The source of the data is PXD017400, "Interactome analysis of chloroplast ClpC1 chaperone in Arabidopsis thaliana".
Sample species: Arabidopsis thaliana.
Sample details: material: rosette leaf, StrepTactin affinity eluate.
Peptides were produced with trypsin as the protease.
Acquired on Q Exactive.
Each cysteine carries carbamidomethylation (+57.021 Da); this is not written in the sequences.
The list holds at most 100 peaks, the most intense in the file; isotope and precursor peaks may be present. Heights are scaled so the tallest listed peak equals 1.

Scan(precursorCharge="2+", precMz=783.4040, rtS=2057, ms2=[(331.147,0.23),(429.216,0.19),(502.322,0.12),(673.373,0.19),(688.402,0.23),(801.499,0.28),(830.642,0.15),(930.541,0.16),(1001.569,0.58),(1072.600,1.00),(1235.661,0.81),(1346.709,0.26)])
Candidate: MAQYAAELWELLK - high
Formula: C73H112N16O20S
Error: -1.6 ppm
Matched intensity: 96%
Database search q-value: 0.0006
Fragment annotation:
- 331.15: b3
- 429.22: int(ELW)
- 502.32: y4
- 673.37: y11-H2O(2+)
- 688.40: y5
- 801.50: y6
- 930.54: y7
- 1001.57: y8
- 1072.60: y9
- 1235.66: y10
- 1346.71: y11-NH3